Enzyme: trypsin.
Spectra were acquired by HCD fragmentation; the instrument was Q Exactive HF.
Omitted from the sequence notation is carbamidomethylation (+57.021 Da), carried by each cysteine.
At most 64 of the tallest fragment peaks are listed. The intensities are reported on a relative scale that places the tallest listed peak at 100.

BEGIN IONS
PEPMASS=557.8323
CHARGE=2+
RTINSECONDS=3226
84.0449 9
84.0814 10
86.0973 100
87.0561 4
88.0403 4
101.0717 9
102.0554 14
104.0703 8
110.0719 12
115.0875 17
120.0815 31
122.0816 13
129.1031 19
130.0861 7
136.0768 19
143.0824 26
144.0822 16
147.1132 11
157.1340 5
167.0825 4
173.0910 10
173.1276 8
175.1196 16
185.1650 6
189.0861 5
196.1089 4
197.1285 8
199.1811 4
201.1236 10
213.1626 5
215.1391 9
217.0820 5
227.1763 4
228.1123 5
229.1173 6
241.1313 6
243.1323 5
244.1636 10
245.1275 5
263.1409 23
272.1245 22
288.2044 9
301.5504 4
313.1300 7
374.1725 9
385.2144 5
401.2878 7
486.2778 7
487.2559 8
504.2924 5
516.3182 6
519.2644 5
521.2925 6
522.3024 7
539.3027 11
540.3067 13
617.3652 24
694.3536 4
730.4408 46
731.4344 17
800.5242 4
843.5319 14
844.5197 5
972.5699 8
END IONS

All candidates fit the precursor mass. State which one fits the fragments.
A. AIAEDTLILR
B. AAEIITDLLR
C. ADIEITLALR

(B)

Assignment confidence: confident
What each peak is: 175.12 -> y(1) +R; 288.20 -> y(2) +L; 401.29 -> y(3) +L; 516.32 -> y(4) +D; 617.37 -> y(5) +T; 730.44 -> y(6) +I; 843.53 -> y(7) +I; 972.57 -> y(8) +E; 522.30 -> y(9)++ +A; 143.08 -> b(2) +AA; 272.12 -> b(3) +E; 385.21 -> b(4) +I; 115.09 -> a(2); 189.09 -> int(TD-CO); 197.13 -> int(IT-H2O); 199.18 -> int(II-CO); 201.12 -> int(DL-CO); 215.14 -> int(IT); 217.08 -> int(TD); 227.18 -> int(II); 229.12 -> int(DL); 243.13 -> int(EI); 84.04 -> immonium E-H2O; 86.10 -> immonium L/I; 88.04 -> immonium D; 102.06 -> immonium E